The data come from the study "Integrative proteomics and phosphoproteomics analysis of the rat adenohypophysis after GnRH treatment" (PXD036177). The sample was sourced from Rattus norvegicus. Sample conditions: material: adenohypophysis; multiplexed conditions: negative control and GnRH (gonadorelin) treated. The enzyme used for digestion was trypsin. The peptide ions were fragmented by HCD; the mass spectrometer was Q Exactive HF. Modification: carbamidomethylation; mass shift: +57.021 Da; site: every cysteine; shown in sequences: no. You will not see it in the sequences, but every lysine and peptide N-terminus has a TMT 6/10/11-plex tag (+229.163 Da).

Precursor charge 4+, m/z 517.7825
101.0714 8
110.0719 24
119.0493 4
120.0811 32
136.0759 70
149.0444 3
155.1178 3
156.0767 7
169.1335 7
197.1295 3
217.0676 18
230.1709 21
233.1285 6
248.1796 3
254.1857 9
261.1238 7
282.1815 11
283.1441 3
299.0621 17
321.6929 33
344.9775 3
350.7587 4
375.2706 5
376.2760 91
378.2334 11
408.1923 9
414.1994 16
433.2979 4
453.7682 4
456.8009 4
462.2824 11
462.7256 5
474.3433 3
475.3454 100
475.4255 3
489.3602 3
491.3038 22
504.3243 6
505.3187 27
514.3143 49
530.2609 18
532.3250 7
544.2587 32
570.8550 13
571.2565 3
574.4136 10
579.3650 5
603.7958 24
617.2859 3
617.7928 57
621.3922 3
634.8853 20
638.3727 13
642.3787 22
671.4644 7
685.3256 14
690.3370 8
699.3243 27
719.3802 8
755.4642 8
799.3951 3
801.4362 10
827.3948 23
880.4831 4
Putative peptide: EAMEHPYFYPVVK - 0.99
PTMs: only the fixed ones
Elemental formula: C93[13C]8H148N18[15N]2O24S
Theoretical neutral mass: 2067.0905 Da
Precursor mass error: +5.0 ppm
Intensity explained: 58%
Bonds covered: 9 of 12
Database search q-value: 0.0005
Protein match: Casein kinase II subunit alpha (Csnk2a2, F7FH41)
Location: 430-442
Species: Rattus norvegicus
Order not fixed by the main ion series: E1-E4
Ion assignments:
* 475.3454 = y2
* 376.2760 = y1
* 136.0759 = imm. Y
* 617.7928 = b8²⁺
* 120.0811 = imm. F
* 544.2587 = b7²⁺
* 699.3243 = b9²⁺
* 110.0719 = imm. H
* 827.3948 = b5
* 491.3038 = y6²⁺
* 230.1709 = cleaved tag
* 414.1994 = b5²⁺
* 574.4136 = y3
* 408.1923 = internal-PYF
* 690.3370 = b4
* 169.1335 = internal-PV-CO
* 261.1238 = internal-PY
* 671.4644 = y4
* 233.1285 = internal-PY-CO
* 462.7256 = b6²⁺
* 197.1295 = internal-PV
* 799.3951 = a5
* 571.2565 = internal-PYFY